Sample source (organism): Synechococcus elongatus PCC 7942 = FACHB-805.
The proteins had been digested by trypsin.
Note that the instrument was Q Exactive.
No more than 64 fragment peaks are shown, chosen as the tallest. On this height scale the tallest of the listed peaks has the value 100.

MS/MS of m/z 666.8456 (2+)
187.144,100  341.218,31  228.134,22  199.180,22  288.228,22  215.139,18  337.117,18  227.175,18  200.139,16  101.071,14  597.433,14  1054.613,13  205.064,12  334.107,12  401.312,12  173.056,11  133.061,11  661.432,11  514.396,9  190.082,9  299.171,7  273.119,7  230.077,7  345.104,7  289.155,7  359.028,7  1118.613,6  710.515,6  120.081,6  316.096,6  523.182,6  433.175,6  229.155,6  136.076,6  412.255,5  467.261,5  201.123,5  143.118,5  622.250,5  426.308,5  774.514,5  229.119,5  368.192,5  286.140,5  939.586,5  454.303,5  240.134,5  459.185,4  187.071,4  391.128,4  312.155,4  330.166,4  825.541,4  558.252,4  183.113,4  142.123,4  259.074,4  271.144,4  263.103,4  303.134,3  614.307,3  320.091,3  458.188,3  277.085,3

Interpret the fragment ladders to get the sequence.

The neutral mass of the precursor (m/z 666.8456, 2+) is 1331.677 Da.

Here is the y series, read from the C-terminus and starting from water plus a proton (19.018):
y1 133.061: +114.043 = N
y2 190.082: +57.021 = G
y3 337.117: +147.035 = M(+15.99)
y(n) 523.182: +186.065 = possibly W, or A + D, or E + G (order not shown)
y(n) 622.250: +99.068 = V
Delta (MH+ - last y): 710.43 = residues not identified by this step

Take a proton (1.007) as the start and read the b series from the N-terminus:
b2 227.175: +226.168 = a gap consistent with L/I + L/I
b3 341.218: +114.043 = N
b4 454.303: +113.085 = L/I

Between the cleavages of b 454.303 and y 622.250, by the precursor mass: 257.14 = possibly E + K, or R + T (order not shown)

These steps get as far as <226.168>NL<257.14>V<186.065>M(ox)GN, leaving the gaps open. L stands for leucine or isoleucine, which have the same mass.

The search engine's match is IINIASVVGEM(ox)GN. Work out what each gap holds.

The gap of 226.168 is II, calculated 226.168.
The gap of 257.14 is ASV, calculated 257.138.
The gap of 186.065 is GE, calculated 186.064.
Total: 1331.676 Da calculated, 1331.677 Da from the precursor.

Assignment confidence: 99%
Labelled peaks: 133.061 y1; 190.082 y2; 337.117 y3; 523.182 y5; 622.250 y6; 227.175 b2; 341.218 b3; 454.303 b4; 173.056 y2-NH3; 273.119 y3-CH4SO; 320.091 y3-NH3; 459.185 y5-CH4SO; 558.252 y6-CH4SO; 199.180 a2; 426.308 a4; 286.140 int VGE; 299.171 int NIA; 316.096 int GEM(ox)-H2O; 334.107 int GEM(ox); 391.128 int GEM(ox)G; 412.255 int INIA; 433.175 int VGEM(ox)